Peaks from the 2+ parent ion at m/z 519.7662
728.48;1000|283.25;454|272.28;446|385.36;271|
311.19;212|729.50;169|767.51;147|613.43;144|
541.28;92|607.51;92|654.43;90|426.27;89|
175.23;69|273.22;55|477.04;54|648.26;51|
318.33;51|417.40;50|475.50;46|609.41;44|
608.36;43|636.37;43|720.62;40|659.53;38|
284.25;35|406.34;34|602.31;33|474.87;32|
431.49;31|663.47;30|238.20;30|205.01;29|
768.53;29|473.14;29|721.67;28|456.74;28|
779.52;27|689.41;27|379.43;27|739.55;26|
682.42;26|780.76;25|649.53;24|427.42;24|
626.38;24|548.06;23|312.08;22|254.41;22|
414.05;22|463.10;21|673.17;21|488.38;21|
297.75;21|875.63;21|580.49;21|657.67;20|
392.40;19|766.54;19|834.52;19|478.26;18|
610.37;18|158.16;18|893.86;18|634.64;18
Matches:
- YFDDLIPR (99%)
Modified residues: none
Calculated mass: 1037.5182 Da
Precursor mass error: -0.3 ppm
Matched intensity: 70%
Backbone bonds with an ion: 7 of 7
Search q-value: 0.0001
Source protein: Uncharacterized protein (LOC110255463, I3LVS2)
Order not shown by the fragments: none
Peak labels: y6 at 728.48; a2 at 283.25; y2 at 272.28; y3 at 385.36; b2 at 311.19; y6 iso1 at 729.50; b6 at 767.51; y5 at 613.43; b4 at 541.28; b5 at 654.43; b3 at 426.27; y1 at 175.23; b5-18 at 636.37; b6 iso1 at 768.53; b3 iso1 at 427.42; a5 at 626.38; y7 at 875.63; y1-17 at 158.16

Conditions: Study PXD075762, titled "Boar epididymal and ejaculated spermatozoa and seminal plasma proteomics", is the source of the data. The sample was sourced from Sus scrofa domesticus. The study characterises the proteomes of boar epididymal spermatozoa, ejaculated spermatozoa and seminal plasma to identify seminal plasma proteins bound to ejaculated sperm. Pooled samples from several boars were separated by SDS-PAGE into 20 gel bands each, and each band was analysed by nanoLC-MS/MS, in technical triplicate for the sperm samples. Recorded for this sample: strain: Pietrain; material: epididymal spermatozoa; health: mature fertile; fraction: gel band 14; extract: SDS extraction, SDS-PAGE in-gel tryptic digest. The enzyme used for digestion was trypsin. These are CID spectra acquired on LTQ Orbitrap Velos. The fragment scans are low resolution (about ±0.5 m/z).